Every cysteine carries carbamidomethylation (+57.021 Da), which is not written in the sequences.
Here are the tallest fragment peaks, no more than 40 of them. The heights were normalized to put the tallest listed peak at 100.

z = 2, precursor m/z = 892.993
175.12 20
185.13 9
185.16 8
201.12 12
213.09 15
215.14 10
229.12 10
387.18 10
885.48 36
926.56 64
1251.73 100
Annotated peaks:
y(1) +R 175.12
y(8) 926.56
y(11) +PDL 1251.73
b(2) +VE 229.12
b(4) +TG 387.18
a(2) 201.12
int(PD) 213.09
Candidate: VETGFPDLPILEVSLR
P(correct): 0.90
Modified residues: none; Calculated monoisotopic mass: 1783.9720 Da; Explained intensity: 79%; Bond coverage: 5 of 15; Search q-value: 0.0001; Neutral mass: 1783.971 Da

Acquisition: Source organism: Pseudomonas aeruginosa PAO1. Sample conditions: material: cells; medium: M9 minimal medium; time: 16 h (mid-log phase). The protease used was trypsin. Note that the instrument was Q Exactive.